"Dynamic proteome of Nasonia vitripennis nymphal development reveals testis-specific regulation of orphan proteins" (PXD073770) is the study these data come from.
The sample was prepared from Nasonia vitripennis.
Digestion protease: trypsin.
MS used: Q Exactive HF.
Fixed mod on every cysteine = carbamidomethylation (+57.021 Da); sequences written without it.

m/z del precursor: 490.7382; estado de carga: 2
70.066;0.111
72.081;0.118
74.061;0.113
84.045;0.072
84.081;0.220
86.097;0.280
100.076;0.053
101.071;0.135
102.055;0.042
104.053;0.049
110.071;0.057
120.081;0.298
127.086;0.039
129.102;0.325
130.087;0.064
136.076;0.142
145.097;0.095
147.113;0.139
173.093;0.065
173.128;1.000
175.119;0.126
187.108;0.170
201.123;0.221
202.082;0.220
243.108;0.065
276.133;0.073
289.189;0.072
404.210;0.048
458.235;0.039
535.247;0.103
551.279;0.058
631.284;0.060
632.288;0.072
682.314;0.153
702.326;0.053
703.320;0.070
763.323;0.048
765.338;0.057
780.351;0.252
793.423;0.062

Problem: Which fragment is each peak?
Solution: 147.11 (y1), 289.19 (y3), 404.21 (y4), 551.28 (y5), 780.35 (y7), 201.12 (b2), 763.32 (b7), 129.10 (y1-H2O), 130.09 (y1-NH3), 74.06 (a1), 173.13 (a2), 72.08 (imm V), 84.08 (imm K-NH3), 120.08 (imm F)

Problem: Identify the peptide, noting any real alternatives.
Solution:
1. TVNDFDAAK (99%)

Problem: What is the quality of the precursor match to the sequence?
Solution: Error +0.8 ppm vs. calculated m/z 490.7378.

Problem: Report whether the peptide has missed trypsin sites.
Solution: Zero.

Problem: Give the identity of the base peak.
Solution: You are looking at a2 at m/z 173.128, which corresponds to the first 2 residues (TV), charge 1+, minus CO.